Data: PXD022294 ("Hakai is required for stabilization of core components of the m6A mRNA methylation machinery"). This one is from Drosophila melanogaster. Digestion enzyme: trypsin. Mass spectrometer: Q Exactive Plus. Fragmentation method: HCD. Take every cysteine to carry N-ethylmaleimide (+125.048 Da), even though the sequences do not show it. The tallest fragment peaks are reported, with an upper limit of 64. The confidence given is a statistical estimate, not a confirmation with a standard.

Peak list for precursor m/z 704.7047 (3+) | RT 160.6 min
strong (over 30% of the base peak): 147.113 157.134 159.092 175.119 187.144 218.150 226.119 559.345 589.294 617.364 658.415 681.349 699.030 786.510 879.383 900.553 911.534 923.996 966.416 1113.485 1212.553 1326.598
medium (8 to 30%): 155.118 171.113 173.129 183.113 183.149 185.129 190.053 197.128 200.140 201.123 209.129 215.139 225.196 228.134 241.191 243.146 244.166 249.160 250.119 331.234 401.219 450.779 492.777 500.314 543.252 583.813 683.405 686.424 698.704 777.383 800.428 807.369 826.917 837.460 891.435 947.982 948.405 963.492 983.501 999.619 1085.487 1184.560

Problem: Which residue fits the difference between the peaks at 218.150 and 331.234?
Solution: The spacing comes out at 113.084. That corresponds to leucine or isoleucine (L/I), residue mass 113.084.

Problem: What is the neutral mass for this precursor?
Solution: In daltons, 2111.092, from (m/z − 1.00728) × 3.

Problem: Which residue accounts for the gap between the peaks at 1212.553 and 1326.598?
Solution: A gap of 114.045 fits asparagine (N), residue mass 114.043.

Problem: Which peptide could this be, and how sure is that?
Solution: YIDRESDSFVNKVVELAK
Confidence in the match: high, 99%
Also possible: none found

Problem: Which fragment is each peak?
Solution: 147.113 is y1 +K | 218.150 is y2 +A | 331.234 is y3 +L | 559.345 is y5 +VE | 658.415 is y6 +V | 786.510 is y7 +K | 900.553 is y8 +N | 450.779 is y8 2+ | 999.619 is y9 +V | 500.314 is y9 2+ | 617.364 is y11 2+ +SF | 879.383 is b7 | 966.416 is b8 +S | 1113.485 is b9 +F | 1212.553 is b10 +V | 1326.598 is b11 +N | 777.383 is b13 2+ +KV | 826.917 is b14 2+ +V | 891.435 is b15 2+ +E | 947.982 is b16 2+ +L | 983.501 is b17 2+ +A | 200.140 is y2-H2O | 201.123 is y2-NH3 | 948.405 is b8-H2O | 249.160 is a2 | 1085.487 is a9 | 1184.560 is a10 | 698.704 is parent-H2O 3+ | 699.030 is parent-NH3 3+ | 157.134 is internal LA-CO | 185.129 is internal LA | 243.146 is internal NK